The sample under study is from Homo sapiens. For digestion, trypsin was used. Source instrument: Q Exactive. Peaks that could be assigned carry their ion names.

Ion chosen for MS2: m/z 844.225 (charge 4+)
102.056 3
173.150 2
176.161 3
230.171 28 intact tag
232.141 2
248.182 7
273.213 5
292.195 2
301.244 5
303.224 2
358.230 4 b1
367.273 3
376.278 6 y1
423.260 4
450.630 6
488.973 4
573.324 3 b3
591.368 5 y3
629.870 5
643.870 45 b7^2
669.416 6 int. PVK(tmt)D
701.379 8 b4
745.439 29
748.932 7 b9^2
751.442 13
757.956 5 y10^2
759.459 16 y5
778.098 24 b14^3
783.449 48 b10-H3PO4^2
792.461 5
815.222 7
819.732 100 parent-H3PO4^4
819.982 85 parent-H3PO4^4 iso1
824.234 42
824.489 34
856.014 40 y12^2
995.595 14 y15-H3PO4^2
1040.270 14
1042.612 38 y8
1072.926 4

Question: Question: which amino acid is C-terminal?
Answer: It is lysine (K).

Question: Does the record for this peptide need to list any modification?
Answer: Yes, the peptide has a TMT 6/10/11-plex tag on the N-terminus, a TMT 6/10/11-plex tag on K7, phosphorylation on S10, a TMT 6/10/11-plex tag on K13 and a TMT 6/10/11-plex tag on K22.

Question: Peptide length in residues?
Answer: The peptide is 22 residues long.

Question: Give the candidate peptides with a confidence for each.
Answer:
- (tmt)-QSQQPMK(tmt)PIS(ph)PVK(tmt)DPVSPASQK(tmt), almost certain

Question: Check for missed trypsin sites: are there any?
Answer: 1 (after K13).

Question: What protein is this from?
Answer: TP53-binding protein 1 (TP53BP1, Q12888), residues 1085 to 1106.

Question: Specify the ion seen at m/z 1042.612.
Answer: Peak m/z 1042.612 -> y8: the last 8 residues (PVSPASQK), charge 1+.

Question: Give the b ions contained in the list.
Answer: b1, b3, b4, b7, b9 and b14.